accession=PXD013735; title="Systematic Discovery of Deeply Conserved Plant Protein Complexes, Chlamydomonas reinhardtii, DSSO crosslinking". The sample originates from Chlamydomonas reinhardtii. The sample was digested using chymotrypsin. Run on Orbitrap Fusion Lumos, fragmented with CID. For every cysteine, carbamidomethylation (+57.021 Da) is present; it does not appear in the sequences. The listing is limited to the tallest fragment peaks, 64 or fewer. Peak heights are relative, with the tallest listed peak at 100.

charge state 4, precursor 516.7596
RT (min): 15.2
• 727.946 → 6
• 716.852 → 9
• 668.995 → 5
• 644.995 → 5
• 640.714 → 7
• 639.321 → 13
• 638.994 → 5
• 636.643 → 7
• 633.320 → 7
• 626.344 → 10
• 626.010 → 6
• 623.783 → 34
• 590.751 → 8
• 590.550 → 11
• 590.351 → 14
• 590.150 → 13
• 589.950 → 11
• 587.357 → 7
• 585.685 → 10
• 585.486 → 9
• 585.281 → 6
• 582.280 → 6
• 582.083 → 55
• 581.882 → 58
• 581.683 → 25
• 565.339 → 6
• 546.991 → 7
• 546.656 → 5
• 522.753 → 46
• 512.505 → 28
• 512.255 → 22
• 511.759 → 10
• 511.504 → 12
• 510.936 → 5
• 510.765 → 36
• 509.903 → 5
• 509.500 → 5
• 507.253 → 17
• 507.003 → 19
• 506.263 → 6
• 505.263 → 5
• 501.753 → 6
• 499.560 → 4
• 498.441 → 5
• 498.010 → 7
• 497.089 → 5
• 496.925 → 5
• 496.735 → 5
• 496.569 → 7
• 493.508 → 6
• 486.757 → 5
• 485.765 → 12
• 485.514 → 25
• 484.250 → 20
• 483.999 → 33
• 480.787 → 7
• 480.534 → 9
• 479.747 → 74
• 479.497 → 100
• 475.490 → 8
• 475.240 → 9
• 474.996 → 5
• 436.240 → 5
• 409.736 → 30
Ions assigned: y6 2+ = 409.736 | y8 2+ +SD = 510.765 | y17 3+ = 636.643 | b10 2+ = 522.753 | b12 2+ +SD = 623.783 | b17 3+ = 638.994 | y12-NH3 2+ = 716.852 | p-H2O 4+ = 512.255 | p-NH3 4+ = 512.505
Candidates:
1. RCGAAVGTRDSDRERVKM | low